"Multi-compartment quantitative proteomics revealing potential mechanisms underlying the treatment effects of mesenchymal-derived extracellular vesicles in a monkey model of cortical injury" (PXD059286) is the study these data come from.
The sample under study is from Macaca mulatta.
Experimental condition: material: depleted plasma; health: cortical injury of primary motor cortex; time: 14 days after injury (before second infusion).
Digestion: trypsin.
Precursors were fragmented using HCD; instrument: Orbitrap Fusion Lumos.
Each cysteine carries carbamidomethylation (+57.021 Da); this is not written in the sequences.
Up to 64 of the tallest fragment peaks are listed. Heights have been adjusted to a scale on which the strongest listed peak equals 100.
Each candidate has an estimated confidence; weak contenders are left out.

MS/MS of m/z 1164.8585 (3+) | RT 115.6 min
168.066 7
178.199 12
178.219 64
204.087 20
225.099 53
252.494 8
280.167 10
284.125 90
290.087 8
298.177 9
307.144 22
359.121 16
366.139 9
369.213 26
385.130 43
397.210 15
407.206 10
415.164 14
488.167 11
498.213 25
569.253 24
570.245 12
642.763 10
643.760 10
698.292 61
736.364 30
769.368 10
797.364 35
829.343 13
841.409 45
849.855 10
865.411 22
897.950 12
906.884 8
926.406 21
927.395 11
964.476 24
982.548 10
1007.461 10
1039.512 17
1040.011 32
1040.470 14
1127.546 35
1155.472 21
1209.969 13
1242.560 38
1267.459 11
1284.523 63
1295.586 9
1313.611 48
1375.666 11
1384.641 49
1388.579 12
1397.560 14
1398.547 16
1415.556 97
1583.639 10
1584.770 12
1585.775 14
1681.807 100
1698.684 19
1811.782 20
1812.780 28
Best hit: SHCLAEVENDEMPADLPSLAADYVESKDVCK (0.99)
Chemical formula: C146H230N38O55S3
Calculated monoisotopic mass: 3491.5531 Da
Explained intensity: 82%
Bonds covered: 22 of 30
Observed mass: 3491.554 Da
Order not shown by the fragments: S1-H2, N9-D10, P13-A14, S18-L19, S26-V29, C30-K31
Matched peaks:
168.066 7 unassigned
178.199 12 unassigned
178.219 64 unassigned
204.087 20 unassigned
225.099 53 b2+
252.494 8 unassigned
280.167 10 internal-LPS-H2O
284.125 90 internal-PAD
290.087 8 unassigned
298.177 9 internal-LPS
307.144 22 y2+
359.121 16 internal-END
366.139 9 unassigned
369.213 26 internal-PSLA
385.130 43 b3+
397.210 15 internal-PADL
407.206 10 unassigned
415.164 14 internal-MPAD
488.167 11 internal-ENDE
498.213 25 b4+
569.253 24 b5+
570.245 12 unassigned
642.763 10 b11++
643.760 10 unassigned
698.292 61 b6+
736.364 30 y6+
769.368 10 a7+
797.364 35 b7+
829.343 13 unassigned
841.409 45 y15++
849.855 10 b15++
865.411 22 y7+
897.950 12 y16++
906.884 8 unassigned
926.406 21 b8+
927.395 11 unassigned
964.476 24 y8+
982.548 10 unassigned
1007.461 10 unassigned
1039.512 17 y19++
1040.011 32 y19++ M+1
1040.470 14 unassigned
1127.546 35 y9+
1155.472 21 b10+
1209.969 13 unassigned
1242.560 38 y10+
1267.459 11 unassigned
1284.523 63 b11+
1295.586 9 y11-H2O+
1313.611 48 y11+
1375.666 11 unassigned
1384.641 49 y12+
1388.579 12 unassigned
1397.560 14 b12-H2O+
1398.547 16 b12-NH3+
1415.556 97 b12+
1583.639 10 b14+
1584.770 12 y14+
1585.775 14 y14+ M+1
1681.807 100 y15+
1698.684 19 b15+
1811.782 20 b16+
1812.780 28 b16+ M+1